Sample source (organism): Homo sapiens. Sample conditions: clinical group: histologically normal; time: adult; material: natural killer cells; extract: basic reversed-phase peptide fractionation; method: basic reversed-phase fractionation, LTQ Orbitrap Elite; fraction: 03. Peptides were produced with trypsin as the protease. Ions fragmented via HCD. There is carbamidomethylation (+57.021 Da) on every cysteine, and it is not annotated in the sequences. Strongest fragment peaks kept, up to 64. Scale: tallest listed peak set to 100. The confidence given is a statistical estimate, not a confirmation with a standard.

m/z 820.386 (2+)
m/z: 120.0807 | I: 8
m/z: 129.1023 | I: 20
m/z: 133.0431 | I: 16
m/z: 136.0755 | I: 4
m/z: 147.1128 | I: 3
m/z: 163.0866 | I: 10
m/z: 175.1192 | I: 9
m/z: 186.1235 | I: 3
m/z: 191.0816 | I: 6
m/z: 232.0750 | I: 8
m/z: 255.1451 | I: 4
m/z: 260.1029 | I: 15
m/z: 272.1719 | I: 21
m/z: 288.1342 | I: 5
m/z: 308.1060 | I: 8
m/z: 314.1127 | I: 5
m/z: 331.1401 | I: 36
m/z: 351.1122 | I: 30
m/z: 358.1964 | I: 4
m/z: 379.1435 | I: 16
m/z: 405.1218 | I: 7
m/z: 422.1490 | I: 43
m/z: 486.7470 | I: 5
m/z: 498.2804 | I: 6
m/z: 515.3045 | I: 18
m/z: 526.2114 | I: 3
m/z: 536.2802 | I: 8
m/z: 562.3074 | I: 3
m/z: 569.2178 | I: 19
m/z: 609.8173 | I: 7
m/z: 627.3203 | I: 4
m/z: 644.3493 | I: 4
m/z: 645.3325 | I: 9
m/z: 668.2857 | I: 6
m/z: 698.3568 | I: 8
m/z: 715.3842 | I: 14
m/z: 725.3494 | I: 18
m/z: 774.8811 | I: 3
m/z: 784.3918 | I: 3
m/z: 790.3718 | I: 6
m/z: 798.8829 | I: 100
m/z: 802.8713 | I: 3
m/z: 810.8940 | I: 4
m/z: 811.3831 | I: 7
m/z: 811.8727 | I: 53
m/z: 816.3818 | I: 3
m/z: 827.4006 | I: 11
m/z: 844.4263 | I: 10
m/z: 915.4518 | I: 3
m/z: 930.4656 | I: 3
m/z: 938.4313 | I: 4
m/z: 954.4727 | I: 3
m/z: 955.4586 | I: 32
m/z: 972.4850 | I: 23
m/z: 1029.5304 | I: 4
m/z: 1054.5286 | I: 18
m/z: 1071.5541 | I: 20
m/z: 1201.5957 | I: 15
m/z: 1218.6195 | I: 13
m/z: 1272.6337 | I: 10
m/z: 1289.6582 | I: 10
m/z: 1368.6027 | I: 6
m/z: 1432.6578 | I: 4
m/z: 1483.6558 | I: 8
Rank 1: (carb)-FCAFVQEAESRPR
Conf.: 99%
Formula: C70H106N22O22S
Theoretical neutral mass: 1638.7573 Da
Share of listed intensity explained: 68%
Bond coverage: 11 of 12
Neutral mass: 1638.757 Da
Fragment matches: 120.0807 imm. F; 133.0431 imm. C(cam); 163.0866 a1; 175.1192 y1; 191.0816 b1; 232.0750 int CA; 255.1451 y2-NH3; 272.1719 y2; 351.1122 b2; 358.1964 y6++; 379.1435 int CAF; 422.1490 b3; 486.7470 y8++; 498.2804 y4-NH3; 515.3045 y4; 536.2802 y9++; 569.2178 b4; 609.8173 y10++; 627.3203 y5-NH3; 644.3493 y5; 645.3325 y11++; 668.2857 b5; 698.3568 y6-NH3; 715.3842 y6; 725.3494 y12++; 811.3831 parent-H2O++; 811.8727 parent-NH3++; 827.4006 y7-NH3; 844.4263 y7; 954.4727 y8-H2O; 955.4586 y8-NH3; 972.4850 y8; 1054.5286 y9-NH3; 1071.5541 y9; 1201.5957 y10-NH3; 1218.6195 y10; 1272.6337 y11-NH3; 1289.6582 y11; 1368.6027 b11; 1432.6578 y12-NH3